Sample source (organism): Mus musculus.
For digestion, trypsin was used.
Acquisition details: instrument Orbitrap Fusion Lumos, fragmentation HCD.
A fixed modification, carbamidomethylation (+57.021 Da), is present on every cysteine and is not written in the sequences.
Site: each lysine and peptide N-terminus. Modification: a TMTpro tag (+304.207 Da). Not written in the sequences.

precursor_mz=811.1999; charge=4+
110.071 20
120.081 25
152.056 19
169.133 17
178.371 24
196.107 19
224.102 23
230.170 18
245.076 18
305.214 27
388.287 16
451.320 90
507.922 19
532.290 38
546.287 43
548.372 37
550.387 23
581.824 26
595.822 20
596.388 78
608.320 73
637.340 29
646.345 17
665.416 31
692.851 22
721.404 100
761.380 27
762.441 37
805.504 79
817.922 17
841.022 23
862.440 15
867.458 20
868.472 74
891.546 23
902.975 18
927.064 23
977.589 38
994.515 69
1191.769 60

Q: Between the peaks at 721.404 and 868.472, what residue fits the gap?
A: gap=147.068; residue=phenylalanine (F); residue mass=147.068

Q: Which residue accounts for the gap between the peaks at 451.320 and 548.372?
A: The gap is 97.052, which matches proline (P), residue mass 97.053.

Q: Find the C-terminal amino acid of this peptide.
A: Lysine (K)

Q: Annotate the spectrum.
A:
110.071 immonium H
120.081 immonium F
305.214 whole tag
451.320 y1
548.372 y2
596.388 y5^2+
608.320 b3
721.404 b4
805.504 y9^2+
841.022 y10^2+
868.472 b5
891.546 y11^2+
927.064 y12^2+
977.589 y13^2+
994.515 b7-H3PO4
1191.769 y5

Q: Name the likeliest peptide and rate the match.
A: TSDIFGS[Phospho]PVTATAPLAHPNKPK (prob. 0.99)

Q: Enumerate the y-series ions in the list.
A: y1, y2, y5, y9, y10, y11, y12 and y13.

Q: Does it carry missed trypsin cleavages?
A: There are none.